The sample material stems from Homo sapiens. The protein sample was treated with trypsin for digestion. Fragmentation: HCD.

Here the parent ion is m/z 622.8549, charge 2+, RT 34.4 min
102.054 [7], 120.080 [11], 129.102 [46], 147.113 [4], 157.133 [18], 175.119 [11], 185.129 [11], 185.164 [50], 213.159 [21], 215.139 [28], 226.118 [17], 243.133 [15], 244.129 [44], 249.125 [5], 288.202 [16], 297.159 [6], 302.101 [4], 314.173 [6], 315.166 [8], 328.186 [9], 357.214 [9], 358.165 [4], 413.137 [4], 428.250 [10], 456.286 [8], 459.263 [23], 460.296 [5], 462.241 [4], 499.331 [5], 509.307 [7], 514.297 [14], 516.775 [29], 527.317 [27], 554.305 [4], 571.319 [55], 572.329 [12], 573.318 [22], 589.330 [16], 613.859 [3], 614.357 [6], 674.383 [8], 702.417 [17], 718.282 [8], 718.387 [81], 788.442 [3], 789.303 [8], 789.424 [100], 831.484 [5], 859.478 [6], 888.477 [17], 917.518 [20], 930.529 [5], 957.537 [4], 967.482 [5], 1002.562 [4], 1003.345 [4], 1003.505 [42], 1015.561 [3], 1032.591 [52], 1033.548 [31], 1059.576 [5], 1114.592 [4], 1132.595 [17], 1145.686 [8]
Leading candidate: VLDKAFGPELR, probability 0.99
Modified residues: none
Molecular formula: C57H93N15O16
Precursor error: +2.2 ppm
Cleavages seen: 9 of 10
Residues whose order the peaks leave open: P8-E9
Matched peaks: immonium E 102.054, immonium F 120.080, y1 175.119, a2 185.164, b2 213.159, internal EL-CO 215.139, internal EL 243.133, internal DK 244.129, y2 288.202, internal DKA 315.166, b3 328.186, internal LDK 357.214, internal LDKA 428.250, y8(2+) 459.263, b5-H2O 509.307, y4 514.297, y9(2+) 516.775, b5 527.317, y5 571.319, y10(2+) 573.318, b6 674.383, y6 718.387, y7 789.424, y8 917.518